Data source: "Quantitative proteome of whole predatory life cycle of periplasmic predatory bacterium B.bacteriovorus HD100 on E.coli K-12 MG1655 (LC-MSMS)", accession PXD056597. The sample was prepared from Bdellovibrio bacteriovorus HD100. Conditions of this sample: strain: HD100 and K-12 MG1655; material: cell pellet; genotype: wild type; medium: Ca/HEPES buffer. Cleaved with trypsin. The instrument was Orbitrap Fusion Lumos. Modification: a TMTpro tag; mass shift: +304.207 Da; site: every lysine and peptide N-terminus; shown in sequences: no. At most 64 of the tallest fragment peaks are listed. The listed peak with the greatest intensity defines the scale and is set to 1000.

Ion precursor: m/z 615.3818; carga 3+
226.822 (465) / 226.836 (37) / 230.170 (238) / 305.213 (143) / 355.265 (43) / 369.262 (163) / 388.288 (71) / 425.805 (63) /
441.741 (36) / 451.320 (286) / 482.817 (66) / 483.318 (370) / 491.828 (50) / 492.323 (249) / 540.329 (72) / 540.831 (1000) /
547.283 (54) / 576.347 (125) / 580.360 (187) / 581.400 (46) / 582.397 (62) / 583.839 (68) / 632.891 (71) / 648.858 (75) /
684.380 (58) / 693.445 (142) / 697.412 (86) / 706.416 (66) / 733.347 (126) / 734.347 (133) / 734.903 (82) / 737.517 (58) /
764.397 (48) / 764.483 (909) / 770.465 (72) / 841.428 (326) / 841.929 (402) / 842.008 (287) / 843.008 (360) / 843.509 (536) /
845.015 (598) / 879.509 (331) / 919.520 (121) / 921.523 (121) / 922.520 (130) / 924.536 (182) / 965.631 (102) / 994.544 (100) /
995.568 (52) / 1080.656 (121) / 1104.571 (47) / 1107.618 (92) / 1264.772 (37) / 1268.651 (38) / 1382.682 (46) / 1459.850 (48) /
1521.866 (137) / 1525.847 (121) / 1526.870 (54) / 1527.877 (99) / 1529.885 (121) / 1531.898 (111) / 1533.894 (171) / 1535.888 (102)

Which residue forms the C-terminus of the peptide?
Lysine (K).

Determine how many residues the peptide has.
It contains 8 residues.

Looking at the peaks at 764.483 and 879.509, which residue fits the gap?
Taking the difference yields 115.026, in agreement with aspartate (D), residue mass 115.027.

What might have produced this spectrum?
KVEDAELK (prob. 85%); else KVEDALEK (prob. 10%)
These differ by one swap of neighbours.

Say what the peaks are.
305.213  tag ion
369.262  b(1)++
451.320  y(1)
483.318  b(3)++
540.831  b(4)++
576.347  b(5)++
693.445  y(3)
697.412  b(7)++
737.517  b(1)
764.483  y(4)
879.509  y(5)
965.631  b(3)
1080.656  b(4)
1107.618  y(7)